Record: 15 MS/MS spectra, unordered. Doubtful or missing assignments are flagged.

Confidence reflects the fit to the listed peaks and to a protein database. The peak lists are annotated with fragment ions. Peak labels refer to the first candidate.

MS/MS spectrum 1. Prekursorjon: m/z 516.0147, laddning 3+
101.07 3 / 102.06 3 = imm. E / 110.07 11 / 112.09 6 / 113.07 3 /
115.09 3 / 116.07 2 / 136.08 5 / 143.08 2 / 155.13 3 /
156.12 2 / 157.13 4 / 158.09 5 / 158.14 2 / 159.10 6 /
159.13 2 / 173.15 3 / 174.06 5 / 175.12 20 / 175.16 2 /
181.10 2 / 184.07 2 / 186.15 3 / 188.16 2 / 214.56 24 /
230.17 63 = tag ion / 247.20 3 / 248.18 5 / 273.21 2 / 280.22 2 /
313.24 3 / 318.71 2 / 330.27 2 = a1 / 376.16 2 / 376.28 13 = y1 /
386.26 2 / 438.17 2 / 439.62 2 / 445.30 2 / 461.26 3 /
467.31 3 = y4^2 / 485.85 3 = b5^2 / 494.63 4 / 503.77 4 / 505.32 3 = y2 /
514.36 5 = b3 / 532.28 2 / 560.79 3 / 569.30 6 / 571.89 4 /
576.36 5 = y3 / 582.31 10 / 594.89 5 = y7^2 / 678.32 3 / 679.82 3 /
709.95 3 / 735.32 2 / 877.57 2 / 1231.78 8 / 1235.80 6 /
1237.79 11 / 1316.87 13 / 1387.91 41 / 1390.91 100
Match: K[TMT6plex]GVVK[TMT6plex]AEK[TMT6plex]
ID confidence: 0.50
Could also be: [TMT6plex]-KGVVK[TMT6plex]AEK[TMT6plex] (prob. 0.40)

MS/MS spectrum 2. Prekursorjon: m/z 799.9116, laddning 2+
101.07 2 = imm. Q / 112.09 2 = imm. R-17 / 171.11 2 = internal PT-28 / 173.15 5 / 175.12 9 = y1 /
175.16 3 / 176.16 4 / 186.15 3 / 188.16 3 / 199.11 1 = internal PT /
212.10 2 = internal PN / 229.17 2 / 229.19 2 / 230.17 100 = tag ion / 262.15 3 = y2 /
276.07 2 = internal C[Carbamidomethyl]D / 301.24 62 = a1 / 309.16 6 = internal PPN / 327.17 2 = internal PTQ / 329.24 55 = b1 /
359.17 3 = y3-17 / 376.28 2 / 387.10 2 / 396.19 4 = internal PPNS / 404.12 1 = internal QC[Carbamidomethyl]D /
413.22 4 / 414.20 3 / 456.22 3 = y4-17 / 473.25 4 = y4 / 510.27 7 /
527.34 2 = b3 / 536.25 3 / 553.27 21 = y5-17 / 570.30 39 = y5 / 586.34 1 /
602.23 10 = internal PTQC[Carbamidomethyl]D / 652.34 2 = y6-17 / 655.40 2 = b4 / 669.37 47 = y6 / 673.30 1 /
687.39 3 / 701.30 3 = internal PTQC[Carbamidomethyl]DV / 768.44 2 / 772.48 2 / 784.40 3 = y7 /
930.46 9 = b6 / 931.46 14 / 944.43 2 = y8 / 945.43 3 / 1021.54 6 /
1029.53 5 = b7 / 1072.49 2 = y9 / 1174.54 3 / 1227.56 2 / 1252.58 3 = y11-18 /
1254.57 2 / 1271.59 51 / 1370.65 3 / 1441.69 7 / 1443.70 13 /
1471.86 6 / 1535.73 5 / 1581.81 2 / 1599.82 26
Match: [TMT6plex]-VPTQC[Carbamidomethyl]DVPPNSR
ID confidence: 0.99
Elemental formula: C64[13C]4H112N19[15N]O22S

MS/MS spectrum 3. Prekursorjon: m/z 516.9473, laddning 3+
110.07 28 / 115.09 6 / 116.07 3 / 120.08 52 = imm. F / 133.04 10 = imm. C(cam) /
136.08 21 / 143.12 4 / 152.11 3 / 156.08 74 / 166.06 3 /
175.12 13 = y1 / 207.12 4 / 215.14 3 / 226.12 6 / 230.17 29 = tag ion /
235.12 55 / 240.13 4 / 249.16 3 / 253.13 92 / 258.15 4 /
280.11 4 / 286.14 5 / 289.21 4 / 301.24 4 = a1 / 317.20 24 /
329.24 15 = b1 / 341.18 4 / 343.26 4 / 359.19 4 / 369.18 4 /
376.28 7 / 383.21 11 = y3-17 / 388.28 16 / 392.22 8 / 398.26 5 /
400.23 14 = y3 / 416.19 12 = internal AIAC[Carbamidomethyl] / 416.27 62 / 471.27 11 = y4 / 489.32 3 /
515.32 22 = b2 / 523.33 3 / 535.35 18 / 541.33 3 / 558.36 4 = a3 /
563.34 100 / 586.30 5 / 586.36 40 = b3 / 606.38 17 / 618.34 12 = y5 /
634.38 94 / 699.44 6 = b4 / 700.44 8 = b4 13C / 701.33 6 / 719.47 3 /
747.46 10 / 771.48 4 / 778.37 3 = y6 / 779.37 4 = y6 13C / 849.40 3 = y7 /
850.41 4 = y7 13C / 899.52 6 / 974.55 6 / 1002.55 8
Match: [TMT6plex]-VWAIAC[Carbamidomethyl]FAPQR as its M+1 isotope
ID confidence: 0.90
Elemental formula: C69[13C]4H111N18[15N]O16S

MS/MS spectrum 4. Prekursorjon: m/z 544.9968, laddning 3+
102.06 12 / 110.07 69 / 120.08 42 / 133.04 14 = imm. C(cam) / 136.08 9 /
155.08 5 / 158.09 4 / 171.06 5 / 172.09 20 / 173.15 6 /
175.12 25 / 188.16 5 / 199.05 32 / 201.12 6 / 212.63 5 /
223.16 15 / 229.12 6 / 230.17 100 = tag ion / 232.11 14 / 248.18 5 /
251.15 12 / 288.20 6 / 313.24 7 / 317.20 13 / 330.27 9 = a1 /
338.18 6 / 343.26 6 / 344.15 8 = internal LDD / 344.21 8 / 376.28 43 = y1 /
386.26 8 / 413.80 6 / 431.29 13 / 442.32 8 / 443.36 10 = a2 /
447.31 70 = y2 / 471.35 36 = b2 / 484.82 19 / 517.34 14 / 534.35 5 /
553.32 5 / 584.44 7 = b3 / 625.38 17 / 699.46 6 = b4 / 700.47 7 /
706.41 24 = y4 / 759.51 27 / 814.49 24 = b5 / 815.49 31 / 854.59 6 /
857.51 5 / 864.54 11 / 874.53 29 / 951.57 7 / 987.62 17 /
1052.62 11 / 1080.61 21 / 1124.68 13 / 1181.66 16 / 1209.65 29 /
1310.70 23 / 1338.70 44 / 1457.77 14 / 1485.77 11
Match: K[TMT6plex]ILDDIC[Carbamidomethyl]VAK[TMT6plex]
ID confidence: 0.95
Elemental formula: C67[13C]8H131N15[15N]2O20S

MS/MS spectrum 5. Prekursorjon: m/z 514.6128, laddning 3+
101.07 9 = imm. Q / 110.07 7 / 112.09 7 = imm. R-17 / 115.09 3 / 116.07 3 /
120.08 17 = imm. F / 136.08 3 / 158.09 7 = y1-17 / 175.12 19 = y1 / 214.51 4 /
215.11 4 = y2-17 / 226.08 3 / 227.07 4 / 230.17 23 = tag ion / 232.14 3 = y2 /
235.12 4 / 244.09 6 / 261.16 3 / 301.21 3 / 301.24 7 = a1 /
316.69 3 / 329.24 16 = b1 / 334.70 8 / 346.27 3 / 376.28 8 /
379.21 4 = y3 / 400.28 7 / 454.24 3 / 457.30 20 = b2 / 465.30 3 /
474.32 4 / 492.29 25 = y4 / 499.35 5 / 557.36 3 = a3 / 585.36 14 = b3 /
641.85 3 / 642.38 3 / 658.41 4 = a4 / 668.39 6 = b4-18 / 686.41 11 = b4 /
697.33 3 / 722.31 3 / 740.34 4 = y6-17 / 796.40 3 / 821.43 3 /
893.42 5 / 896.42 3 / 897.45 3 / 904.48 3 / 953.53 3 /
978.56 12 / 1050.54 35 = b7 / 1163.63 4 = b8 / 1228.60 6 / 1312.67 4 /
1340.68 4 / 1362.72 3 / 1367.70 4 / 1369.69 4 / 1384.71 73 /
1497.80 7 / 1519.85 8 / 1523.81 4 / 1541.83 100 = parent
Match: [TMT6plex]-VQQTVQDLFGR + a sodium ion in place of a proton (+21.982 Da) (site open)
ID confidence: 0.90

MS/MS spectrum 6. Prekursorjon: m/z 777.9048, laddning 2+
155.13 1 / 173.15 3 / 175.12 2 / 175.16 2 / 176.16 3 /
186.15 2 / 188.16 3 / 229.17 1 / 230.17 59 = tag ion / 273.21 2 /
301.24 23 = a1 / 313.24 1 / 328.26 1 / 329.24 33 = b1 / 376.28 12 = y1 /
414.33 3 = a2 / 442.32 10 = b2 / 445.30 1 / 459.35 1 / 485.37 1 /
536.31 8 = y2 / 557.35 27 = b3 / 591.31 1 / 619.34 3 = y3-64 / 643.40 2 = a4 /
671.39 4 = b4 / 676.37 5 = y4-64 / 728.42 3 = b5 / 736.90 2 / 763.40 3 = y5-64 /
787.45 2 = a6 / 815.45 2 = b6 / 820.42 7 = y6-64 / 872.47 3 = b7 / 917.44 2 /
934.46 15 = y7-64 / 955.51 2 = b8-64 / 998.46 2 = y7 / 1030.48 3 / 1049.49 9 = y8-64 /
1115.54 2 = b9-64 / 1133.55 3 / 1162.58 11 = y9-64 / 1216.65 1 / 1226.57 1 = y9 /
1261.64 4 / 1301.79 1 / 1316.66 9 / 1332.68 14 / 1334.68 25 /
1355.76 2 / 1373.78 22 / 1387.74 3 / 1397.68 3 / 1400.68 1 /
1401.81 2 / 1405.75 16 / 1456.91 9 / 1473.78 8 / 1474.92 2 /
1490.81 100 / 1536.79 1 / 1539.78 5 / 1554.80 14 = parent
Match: [TMT6plex]-VIDNGSGM[Oxidation]C[Carbamidomethyl]K[TMT6plex]
ID confidence: 0.99
Elemental formula: C58[13C]8H113N15[15N]2O21S2

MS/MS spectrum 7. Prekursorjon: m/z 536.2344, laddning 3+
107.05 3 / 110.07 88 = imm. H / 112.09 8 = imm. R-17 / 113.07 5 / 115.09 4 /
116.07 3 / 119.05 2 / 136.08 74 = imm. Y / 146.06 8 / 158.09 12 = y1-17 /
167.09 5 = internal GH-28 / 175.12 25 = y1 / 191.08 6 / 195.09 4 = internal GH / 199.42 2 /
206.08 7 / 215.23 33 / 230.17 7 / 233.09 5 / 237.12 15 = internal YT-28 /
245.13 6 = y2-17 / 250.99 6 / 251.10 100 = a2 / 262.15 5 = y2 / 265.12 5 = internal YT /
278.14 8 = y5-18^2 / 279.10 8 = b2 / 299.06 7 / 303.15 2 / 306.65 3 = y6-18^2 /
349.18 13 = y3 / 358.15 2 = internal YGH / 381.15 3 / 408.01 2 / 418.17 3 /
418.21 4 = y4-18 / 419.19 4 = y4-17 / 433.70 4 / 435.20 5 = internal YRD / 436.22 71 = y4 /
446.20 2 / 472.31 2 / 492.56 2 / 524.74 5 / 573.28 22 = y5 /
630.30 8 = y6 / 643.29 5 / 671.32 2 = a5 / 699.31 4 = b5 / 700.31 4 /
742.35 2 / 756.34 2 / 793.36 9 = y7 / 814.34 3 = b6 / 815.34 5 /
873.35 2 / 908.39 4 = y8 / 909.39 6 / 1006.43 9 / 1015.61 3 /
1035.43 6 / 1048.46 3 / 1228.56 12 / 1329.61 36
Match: DYTYRDYGHSSSR
ID confidence: 0.99
Elemental formula: C68H95N21O25

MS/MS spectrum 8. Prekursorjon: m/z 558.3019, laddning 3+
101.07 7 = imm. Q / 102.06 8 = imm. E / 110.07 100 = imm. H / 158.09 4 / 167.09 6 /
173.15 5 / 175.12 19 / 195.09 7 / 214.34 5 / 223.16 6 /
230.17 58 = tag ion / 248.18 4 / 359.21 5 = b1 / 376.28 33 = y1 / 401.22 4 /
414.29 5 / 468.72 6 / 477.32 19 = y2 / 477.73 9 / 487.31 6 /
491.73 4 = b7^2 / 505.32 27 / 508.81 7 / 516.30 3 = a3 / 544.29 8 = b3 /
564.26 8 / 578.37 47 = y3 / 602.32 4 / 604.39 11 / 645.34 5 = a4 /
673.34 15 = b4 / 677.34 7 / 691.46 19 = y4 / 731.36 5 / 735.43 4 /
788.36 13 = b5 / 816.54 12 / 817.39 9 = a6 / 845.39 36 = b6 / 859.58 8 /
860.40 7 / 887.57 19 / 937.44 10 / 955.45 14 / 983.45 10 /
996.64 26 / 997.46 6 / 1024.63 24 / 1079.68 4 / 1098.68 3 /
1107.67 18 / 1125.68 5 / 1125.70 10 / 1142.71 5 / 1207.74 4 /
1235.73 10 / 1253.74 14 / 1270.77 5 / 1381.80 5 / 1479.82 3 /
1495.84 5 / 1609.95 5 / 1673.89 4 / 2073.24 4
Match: [TMT6plex]-EGQEN[Deamidated]GHITTK[TMT6plex]
ID confidence: 0.99
Elemental formula: C65[13C]8H119N17[15N]2O25

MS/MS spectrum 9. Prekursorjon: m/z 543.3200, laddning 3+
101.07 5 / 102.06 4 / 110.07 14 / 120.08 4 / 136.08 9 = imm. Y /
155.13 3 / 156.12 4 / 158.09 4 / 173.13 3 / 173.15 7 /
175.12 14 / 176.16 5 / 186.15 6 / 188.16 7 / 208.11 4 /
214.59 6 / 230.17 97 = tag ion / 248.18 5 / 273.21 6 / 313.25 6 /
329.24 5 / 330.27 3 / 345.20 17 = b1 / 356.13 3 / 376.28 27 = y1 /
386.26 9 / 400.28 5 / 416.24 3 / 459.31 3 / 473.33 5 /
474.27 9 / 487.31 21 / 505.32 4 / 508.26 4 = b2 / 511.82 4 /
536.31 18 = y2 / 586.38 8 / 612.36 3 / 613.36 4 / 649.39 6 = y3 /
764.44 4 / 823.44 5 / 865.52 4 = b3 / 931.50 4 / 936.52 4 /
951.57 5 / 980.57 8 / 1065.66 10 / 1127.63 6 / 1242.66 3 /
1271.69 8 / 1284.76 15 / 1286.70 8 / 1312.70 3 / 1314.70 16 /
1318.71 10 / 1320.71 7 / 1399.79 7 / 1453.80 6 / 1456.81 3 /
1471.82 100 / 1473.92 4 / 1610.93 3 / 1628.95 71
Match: [TMT6plex]-DYK[TMT6plex]NIC[Carbamidomethyl]K[TMT6plex]
ID confidence: 0.85
Elemental formula: C64[13C]12H125N14[15N]3O19S

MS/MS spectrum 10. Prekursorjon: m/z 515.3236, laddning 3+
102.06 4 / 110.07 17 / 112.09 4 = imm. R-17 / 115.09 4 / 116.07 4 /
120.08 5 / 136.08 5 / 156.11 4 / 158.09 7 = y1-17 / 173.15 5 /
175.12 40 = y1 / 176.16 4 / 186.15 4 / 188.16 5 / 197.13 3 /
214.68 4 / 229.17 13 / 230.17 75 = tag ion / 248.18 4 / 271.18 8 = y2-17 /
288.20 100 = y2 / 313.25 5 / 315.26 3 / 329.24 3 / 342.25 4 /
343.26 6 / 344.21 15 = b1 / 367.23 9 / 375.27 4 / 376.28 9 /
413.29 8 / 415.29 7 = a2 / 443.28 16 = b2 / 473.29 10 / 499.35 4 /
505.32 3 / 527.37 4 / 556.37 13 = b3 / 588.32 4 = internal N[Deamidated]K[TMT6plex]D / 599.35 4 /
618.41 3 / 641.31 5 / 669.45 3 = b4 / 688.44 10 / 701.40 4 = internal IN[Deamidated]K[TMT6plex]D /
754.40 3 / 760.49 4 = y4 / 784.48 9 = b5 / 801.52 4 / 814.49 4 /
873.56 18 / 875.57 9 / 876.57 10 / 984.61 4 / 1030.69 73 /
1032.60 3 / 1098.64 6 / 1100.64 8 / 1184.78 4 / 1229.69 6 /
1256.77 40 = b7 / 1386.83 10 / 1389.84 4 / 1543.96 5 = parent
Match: [TMT6plex]-NVLIN[Deamidated]K[TMT6plex]DIR
ID confidence: 0.99
Elemental formula: C63[13C]8H124N16[15N]2O19

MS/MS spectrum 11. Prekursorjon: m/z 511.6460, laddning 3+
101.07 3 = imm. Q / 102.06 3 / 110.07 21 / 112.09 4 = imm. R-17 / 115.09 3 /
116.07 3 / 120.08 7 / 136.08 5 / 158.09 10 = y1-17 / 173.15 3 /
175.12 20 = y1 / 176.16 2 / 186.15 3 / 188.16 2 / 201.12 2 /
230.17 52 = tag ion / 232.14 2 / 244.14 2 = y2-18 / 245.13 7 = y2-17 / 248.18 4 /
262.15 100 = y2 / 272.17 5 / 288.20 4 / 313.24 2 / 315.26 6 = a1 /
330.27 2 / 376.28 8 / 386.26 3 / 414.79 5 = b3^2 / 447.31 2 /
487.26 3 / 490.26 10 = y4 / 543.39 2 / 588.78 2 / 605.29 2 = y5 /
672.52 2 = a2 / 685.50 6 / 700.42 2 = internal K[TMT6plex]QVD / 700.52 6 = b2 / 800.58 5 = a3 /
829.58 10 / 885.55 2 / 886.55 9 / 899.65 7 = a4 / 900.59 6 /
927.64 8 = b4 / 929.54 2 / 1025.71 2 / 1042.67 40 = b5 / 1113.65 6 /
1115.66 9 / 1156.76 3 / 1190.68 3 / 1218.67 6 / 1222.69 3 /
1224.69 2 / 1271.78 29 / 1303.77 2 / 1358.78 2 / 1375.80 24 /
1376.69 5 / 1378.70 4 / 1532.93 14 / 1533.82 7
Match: [TMT6plex]-IK[TMT6plex]QVDLDSR as its M+1 isotope
ID confidence: 0.99
Elemental formula: C61[13C]8H120N16[15N]2O20

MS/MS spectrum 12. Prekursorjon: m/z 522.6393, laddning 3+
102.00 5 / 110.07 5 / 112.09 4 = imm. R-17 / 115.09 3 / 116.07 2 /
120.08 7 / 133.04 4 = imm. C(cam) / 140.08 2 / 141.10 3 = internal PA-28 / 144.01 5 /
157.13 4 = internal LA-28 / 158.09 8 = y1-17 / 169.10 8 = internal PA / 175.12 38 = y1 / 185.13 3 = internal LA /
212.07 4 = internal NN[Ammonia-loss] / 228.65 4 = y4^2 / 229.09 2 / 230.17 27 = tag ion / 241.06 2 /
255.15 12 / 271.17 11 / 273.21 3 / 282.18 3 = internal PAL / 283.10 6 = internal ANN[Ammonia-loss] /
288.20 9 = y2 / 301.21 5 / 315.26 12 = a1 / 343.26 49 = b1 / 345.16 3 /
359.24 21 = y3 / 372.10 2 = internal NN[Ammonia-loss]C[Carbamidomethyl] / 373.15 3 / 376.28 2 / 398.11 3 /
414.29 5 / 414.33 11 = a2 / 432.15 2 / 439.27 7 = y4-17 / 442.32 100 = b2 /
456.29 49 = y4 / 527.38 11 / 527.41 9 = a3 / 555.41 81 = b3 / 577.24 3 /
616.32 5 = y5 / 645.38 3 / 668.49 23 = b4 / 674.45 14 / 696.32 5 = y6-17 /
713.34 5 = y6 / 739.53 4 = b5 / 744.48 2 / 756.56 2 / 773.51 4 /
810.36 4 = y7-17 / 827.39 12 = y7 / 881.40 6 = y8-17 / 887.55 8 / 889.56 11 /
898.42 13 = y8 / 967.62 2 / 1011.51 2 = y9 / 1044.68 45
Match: [TMT6plex]-LVILANN[Ammonia-loss]C[Carbamidomethyl]PALR
ID confidence: 0.75

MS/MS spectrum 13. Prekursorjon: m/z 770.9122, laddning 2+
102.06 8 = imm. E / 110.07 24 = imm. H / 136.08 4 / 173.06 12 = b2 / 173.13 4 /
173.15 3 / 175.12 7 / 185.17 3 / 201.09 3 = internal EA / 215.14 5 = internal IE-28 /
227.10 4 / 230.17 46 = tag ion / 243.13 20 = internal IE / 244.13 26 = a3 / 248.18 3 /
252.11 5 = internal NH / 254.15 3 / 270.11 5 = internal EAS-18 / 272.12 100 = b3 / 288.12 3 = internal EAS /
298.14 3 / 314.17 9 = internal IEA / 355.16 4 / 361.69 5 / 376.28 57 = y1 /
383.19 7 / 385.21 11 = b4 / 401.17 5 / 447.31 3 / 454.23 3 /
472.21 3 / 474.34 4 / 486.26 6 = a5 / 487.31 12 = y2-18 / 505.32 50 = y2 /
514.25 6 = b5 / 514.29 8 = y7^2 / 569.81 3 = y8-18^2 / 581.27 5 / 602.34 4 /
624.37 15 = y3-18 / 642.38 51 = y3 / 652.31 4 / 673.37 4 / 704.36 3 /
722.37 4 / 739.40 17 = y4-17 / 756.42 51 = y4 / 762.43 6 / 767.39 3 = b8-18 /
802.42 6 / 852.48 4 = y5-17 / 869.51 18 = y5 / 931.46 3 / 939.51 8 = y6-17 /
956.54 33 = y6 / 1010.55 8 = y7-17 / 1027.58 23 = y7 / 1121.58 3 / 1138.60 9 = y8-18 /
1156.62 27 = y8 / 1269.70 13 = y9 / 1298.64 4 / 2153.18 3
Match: DGVIEASINHEK[TMT6plex]
ID confidence: 0.99
Elemental formula: C63[13C]4H110N17[15N]O23

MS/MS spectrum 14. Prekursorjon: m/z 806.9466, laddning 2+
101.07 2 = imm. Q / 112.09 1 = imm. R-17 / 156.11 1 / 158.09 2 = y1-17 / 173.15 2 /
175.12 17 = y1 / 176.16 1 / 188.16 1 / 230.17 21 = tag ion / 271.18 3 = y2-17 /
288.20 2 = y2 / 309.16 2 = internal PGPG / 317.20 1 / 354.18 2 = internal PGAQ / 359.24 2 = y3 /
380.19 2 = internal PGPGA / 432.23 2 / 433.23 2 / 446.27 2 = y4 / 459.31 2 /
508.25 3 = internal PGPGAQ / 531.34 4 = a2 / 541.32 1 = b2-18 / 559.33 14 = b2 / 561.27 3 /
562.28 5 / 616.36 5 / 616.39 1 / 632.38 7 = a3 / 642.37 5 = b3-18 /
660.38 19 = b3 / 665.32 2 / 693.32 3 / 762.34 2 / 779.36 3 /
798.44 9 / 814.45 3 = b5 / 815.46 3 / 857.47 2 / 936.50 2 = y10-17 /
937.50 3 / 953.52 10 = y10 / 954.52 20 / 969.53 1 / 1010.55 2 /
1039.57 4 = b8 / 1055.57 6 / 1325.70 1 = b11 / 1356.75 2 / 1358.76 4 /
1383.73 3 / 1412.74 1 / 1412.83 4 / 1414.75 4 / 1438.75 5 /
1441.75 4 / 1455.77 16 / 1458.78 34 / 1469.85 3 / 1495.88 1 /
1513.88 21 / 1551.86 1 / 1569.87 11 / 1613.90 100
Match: [TMT6plex]-TK[Succinyl]TPGPGAQSALR
ID confidence: 0.90
Elemental formula: C66[13C]4H118N19[15N]O23

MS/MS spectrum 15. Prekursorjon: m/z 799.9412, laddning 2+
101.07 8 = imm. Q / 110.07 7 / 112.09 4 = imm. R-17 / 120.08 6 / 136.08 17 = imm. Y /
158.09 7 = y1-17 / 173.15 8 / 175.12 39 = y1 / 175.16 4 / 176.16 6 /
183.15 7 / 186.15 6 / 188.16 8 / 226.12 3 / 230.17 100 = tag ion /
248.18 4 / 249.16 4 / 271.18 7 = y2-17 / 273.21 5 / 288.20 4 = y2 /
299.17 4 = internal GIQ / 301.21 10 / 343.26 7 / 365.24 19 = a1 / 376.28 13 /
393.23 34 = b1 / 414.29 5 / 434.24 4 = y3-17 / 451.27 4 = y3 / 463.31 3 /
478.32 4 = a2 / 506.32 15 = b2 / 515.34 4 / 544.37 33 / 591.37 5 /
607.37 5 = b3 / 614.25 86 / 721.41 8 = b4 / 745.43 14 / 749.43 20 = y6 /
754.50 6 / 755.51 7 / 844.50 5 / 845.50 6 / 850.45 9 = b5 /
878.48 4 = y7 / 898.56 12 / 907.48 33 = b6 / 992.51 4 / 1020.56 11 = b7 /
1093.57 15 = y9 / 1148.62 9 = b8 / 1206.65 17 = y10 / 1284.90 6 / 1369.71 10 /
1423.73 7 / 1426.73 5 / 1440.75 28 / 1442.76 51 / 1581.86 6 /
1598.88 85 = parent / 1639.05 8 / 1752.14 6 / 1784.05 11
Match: [TMT6plex]-YLTNEGIQYLR
ID confidence: 0.99
Elemental formula: C70[13C]4H116N17[15N]O21

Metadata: The sample was prepared from Homo sapiens. The protein sample was treated with trypsin for digestion. The experiment used Q Exactive HF-X as its mass spectrometer. Fragment m/z values are singly charged equivalents where a charge could be assigned, and as recorded otherwise.